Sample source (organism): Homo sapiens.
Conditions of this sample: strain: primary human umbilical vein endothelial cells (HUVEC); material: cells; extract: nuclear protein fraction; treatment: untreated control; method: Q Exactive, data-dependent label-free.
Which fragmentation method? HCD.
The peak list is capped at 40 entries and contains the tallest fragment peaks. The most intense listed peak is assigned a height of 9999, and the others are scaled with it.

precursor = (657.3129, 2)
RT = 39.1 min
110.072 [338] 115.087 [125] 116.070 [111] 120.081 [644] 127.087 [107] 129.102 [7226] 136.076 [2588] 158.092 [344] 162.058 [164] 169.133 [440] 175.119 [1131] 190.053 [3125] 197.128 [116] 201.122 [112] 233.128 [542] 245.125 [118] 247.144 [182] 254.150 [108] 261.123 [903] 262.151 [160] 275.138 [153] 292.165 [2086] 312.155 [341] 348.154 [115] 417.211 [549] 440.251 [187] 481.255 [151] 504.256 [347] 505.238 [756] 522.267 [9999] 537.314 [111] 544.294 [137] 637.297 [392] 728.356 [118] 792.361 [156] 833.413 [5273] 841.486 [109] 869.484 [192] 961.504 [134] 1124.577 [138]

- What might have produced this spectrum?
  {"[Acetyl]-M[Oxidation]YKPVDPYSR": 0.99}

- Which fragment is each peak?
  - 136.076: imm(Y)
- 158.092: y1-17
- 162.058: a1
- 169.133: internal PV-28
- 175.119: y1
- 190.053: b1
- 197.128: internal PV
- 233.128: internal PY-28
- 245.125: y2-17
- 261.123: internal PY
- 262.151: y2
- 292.165: internal YK
- 312.155: internal PVD
- 348.154: internal PYS
- 417.211: y7^2+
- 440.251: internal KPVD
- 481.255: y8^2+
- 504.256: y4-18
- 505.238: y4-17
- 522.267: y4
- 637.297: y5
- 728.356: b6-64
- 792.361: b6
- 833.413: y7
- 961.504: y8
- 1124.577: y9

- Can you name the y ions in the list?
  y1, y2, y4, y5, y7, y8 and y9.

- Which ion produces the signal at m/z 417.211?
  Ion y7^2+ is the peak at m/z 417.211: the last 7 residues (PVDPYSR), charge 2+.